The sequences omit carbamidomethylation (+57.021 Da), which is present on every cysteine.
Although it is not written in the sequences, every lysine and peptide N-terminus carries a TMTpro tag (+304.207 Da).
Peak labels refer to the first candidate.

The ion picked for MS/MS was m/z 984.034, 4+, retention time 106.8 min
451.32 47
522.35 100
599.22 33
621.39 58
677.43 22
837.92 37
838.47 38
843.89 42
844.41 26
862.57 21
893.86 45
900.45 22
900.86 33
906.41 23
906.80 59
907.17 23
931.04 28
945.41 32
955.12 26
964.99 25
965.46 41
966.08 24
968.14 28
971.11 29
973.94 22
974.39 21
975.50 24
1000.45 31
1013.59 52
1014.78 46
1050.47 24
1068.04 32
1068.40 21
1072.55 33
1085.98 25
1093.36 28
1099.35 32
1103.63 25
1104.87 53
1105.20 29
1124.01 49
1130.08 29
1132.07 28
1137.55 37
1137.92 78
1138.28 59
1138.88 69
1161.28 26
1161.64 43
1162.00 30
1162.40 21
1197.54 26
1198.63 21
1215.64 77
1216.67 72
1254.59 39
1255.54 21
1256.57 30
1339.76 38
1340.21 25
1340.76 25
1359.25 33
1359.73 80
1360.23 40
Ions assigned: 451.32 y1, 522.35 y2, 621.39 y3, 1013.59 y6, 844.41 y9^2, 964.99 y12^2, 1130.08 y16^2, 1359.73 y20^2, 907.17 y20^3, 1215.64 b8, 1124.01 b19^2, 1339.76 b20^2, 1216.67 b8 M+1
Matches:
  TLYLADSFPTNFGDSAGALKQ[Deamidated]INDYVAK	25%
  TLYLADSFPTN[Deamidated]FGDSAGALKQINDYVAK	20%
  TLYLADSFPTNFGDSAGALKQIN[Deamidated]DYVAK	20%
  TLYLADSFPTNFGDSAGALKQINDYVAK via the M+1 peak	5%

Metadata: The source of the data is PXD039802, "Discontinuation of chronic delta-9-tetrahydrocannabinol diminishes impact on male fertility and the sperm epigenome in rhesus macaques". The origin of the sample is Macaca mulatta. The sample: run type: fraction series; material: seminal fluid; mixed conditions: pre-THC, moderate THC, heavy THC and post-discontinuation samples plus pooled reference. Protease for the digest: trypsin. For these measurements the instrument was Orbitrap Fusion. Low-resolution MS/MS; allow 0.5 m/z on fragment masses.